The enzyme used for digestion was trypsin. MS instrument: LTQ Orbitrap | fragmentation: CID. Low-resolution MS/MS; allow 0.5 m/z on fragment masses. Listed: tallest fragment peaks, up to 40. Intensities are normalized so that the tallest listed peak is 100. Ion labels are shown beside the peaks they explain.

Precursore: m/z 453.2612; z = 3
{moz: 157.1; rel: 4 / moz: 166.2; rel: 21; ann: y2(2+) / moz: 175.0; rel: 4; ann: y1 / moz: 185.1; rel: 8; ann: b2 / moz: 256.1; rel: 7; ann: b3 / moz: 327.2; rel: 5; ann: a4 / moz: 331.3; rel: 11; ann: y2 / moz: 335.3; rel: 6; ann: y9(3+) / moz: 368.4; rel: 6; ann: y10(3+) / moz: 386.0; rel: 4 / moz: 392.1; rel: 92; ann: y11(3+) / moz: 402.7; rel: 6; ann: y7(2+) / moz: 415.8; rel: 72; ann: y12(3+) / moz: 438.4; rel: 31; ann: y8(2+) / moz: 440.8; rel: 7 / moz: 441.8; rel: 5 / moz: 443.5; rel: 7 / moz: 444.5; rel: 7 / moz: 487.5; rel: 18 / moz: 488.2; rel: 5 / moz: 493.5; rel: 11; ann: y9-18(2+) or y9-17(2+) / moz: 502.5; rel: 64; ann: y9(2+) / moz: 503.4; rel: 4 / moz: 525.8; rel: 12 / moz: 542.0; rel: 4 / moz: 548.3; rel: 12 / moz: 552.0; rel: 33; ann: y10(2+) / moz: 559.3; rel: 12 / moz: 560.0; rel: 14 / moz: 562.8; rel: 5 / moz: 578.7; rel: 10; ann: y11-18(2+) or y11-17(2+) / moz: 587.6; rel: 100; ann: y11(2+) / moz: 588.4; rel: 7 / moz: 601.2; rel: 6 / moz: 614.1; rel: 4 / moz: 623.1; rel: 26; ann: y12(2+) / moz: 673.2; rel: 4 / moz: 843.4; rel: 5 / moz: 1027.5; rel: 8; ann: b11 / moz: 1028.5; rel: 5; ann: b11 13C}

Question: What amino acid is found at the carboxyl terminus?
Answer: Arginine (R)

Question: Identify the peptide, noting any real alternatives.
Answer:
- IAAVKAPGFGDRR [secure]

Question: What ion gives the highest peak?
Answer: m/z 587.6 is labelled y11(2+), which refers to the last 11 residues (AVKAPGFGDRR), charge 2+.

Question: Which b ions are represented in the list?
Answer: b2, b3 and b11.